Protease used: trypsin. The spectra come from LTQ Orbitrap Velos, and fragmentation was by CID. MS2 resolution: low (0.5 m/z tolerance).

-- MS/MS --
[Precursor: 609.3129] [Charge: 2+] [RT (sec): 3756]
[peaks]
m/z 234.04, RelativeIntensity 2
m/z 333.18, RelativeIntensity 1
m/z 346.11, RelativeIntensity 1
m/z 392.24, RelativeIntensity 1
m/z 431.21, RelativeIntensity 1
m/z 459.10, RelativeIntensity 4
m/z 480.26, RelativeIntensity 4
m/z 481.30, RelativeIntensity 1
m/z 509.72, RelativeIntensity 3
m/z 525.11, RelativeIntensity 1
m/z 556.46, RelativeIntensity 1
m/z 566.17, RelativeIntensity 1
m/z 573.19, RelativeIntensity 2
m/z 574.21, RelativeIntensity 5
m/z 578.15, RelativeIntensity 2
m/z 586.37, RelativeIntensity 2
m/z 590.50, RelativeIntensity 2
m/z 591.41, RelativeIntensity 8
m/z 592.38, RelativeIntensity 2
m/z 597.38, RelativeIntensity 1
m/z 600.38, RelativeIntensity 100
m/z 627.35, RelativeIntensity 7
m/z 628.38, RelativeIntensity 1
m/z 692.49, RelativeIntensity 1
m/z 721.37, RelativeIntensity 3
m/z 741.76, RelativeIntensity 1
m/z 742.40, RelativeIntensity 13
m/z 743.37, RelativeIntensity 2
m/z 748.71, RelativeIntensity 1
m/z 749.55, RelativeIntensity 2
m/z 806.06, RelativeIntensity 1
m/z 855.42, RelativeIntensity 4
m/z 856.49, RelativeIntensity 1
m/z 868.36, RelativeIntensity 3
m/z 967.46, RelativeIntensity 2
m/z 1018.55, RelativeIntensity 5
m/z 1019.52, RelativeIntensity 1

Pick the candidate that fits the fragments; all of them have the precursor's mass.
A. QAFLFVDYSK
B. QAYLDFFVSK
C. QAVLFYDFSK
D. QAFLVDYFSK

QAYLDFFVSK, listed as B.

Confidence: 0.99
Interpreted peaks:
- p-H2O^2+, 600.38
- y6, 742.40
- b5, 591.41
- y5, 627.35
- b5-NH3, 574.21
- y8, 1018.55
- y7, 855.42
- y4, 480.26
- b4-NH3, 459.10
- y8^2+, 509.72
- b7-NH3, 868.36
- b6-NH3, 721.37
- b5 isotope, 592.38
- y6 isotope, 743.37
- y4 isotope, 481.30
- y7 isotope, 856.49
- y8 isotope, 1019.52
- y5 isotope, 628.38